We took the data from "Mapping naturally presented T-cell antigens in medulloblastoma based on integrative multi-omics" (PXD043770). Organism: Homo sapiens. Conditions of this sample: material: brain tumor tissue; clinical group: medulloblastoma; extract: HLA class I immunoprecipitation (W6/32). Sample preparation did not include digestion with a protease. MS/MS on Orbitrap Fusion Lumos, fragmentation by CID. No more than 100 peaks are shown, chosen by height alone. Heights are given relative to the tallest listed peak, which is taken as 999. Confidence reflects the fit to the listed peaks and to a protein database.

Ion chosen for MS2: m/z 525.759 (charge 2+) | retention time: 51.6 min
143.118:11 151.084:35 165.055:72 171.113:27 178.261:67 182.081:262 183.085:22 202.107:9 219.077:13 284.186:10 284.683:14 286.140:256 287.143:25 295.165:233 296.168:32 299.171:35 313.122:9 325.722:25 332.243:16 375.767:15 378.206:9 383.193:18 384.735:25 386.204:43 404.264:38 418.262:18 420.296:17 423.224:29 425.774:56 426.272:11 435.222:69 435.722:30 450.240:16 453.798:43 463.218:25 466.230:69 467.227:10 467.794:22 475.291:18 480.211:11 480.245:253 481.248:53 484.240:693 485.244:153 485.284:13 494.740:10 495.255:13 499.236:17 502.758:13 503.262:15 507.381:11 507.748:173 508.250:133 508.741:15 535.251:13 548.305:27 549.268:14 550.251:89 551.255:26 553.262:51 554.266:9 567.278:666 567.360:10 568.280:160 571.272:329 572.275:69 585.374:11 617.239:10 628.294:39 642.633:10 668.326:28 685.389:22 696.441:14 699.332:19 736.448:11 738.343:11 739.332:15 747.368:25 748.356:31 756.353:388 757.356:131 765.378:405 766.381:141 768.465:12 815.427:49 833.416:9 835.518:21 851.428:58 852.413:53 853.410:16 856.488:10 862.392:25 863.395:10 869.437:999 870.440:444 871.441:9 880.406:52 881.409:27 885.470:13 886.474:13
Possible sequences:
1. AVDPTSGQLY, 99%
PTMs: none
Molecular formula: C46H71N11O17
Monoisotopic mass: 1049.5029 Da
Species: Homo sapiens
Precursor neutral mass: 1049.503 Da
Residues the ladder does not order: A1-V2
Ion assignments: b9 869.437; b5 484.240; y5 567.278; b9 M+1 870.440; y7 765.378; b8 756.353; b6 571.272; y1 182.081; b3 286.140; y4 480.245; y2 295.165; y5 M+1 568.280; b5 M+1 485.244; y7 M+1 766.381; b8 M+1 757.356; y5-NH3 550.251; b5-H2O 466.230; b6 M+1 572.275; b9-H2O 851.428; b9-NH3 852.413; y4 M+1 481.248; y8 880.406; b6-H2O 553.262; int SGQL 386.204; b7 628.294; int GQL 299.171; y2 M+1 296.168; y7-NH3 748.356; y3 423.224; y6 668.326; b2 171.113; y8 M+1 881.409; y5-NH3 M+1 551.255; y4-NH3 463.218; y7-H2O 747.368; b3 M+1 287.143; y8-H2O 862.392; y1 M+1 183.085; b4 383.193; b9-NH3 M+1 853.410; b8-NH3 739.332; y5-H2O 549.268; a2 143.118; b8-H2O 738.343; y8-H2O M+1 863.395; b9 M+2 871.441; b6-H2O M+1 554.266